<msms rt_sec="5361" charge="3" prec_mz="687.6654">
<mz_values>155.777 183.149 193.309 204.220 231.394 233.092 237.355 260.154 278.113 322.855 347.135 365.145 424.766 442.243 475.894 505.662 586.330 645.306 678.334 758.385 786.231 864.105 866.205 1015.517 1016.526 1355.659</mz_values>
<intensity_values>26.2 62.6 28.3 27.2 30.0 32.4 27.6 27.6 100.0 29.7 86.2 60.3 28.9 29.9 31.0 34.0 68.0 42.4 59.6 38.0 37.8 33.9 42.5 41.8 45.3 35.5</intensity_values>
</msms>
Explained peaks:
mz,ion
645.31,y5
758.39,y6
1015.52,y9
1355.66,y13
678.33,y13^2+
278.11,b2
365.15,b3
347.14,b3-18
1016.53,y9 13C
Top candidate: YNSMPLPGADGTVLMETHK (highly likely)
Error: +1.8 ppm; Bond coverage: 6 of 18; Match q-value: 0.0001; Residues whose order the peaks leave open: Y1-N2, M4-L6, P7-D10, G11-V13, M15-K19

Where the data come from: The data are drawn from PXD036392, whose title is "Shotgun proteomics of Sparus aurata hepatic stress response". The sample was taken from Sparus aurata. Conditions of this sample: material: liver; trial: overcrowding; time: 54 days. Proteolysis: trypsin. Analysis was carried out on Q Exactive.